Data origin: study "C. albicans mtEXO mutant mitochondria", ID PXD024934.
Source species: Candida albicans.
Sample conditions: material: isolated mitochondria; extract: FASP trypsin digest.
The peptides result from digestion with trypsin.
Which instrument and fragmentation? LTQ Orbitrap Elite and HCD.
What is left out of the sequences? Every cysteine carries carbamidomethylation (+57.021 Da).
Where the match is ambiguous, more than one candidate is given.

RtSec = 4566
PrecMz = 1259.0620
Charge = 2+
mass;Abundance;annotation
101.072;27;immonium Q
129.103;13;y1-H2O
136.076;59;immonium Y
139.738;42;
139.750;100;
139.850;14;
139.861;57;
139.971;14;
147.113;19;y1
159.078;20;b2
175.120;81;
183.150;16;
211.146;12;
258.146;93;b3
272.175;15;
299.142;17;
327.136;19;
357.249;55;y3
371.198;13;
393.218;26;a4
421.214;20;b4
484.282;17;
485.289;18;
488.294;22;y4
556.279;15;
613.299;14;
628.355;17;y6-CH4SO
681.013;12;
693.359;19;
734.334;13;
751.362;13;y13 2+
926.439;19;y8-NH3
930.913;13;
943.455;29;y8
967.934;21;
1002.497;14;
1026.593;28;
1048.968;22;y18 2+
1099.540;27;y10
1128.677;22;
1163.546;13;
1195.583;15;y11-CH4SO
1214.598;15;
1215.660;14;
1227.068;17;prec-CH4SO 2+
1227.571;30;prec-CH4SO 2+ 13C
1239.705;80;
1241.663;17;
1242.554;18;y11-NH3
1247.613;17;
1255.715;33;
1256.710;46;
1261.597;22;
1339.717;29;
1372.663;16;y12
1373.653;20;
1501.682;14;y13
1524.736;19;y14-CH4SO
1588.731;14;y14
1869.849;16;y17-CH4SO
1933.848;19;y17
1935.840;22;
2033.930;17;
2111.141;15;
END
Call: TGVYYGQCSELCGVNHGM(+15.99)MPIK (95%)
Modified residues: oxidation on M18
Precursor mass error: +5.5 ppm
Protein's organism: Candida albicans